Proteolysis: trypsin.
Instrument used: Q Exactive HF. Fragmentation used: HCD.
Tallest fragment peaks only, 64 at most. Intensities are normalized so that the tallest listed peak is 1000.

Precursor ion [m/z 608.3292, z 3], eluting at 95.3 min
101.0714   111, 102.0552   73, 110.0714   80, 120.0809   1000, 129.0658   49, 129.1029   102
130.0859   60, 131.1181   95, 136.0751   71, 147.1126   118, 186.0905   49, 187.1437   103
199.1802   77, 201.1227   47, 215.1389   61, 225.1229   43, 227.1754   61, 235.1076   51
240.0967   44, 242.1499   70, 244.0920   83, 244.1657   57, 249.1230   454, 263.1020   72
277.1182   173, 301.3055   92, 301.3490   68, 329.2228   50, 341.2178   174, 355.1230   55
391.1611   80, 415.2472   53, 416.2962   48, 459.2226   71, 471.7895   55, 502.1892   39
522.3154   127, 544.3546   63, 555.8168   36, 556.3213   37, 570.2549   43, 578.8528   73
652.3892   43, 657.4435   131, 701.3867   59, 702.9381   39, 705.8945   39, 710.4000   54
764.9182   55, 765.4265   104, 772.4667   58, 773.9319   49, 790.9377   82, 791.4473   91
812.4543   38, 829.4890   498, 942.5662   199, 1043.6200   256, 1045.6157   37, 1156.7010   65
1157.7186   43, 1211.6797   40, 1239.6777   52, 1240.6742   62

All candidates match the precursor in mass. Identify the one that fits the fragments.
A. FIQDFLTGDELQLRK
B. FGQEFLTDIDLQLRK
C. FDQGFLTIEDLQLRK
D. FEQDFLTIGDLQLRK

FEQDFLTIGDLQLRK (D). b and y ion matches: 5 for A, 6 for B, 8 for C and 17 for D.

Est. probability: 99%
Ion assignments: {"147.11": "y1", "416.30": "y3", "544.35": "y4", "657.44": "y5", "329.22": "y5(2+)", "772.47": "y6", "829.49": "y7", "415.25": "y7(2+)", "942.57": "y8", "471.79": "y8(2+)", "1043.62": "y9", "522.32": "y9(2+)", "1156.70": "y10", "578.85": "y10(2+)", "652.39": "y11(2+)", "773.93": "y13(2+)", "277.12": "b2", "129.10": "y1-H2O", "130.09": "y1-NH3", "812.45": "y7-NH3", "701.39": "y12-NH3(2+)", "765.43": "y13-NH3(2+)", "502.19": "b4-H2O", "249.12": "a2", "187.14": "internal LT-CO", "215.14": "internal LT", "235.11": "internal DF-CO", "242.15": "internal LQ", "244.09": "internal QD", "263.10": "internal DF", "391.16": "internal QDF", "101.07": "Imm-Q", "102.06": "Imm-E", "120.08": "Imm-F"}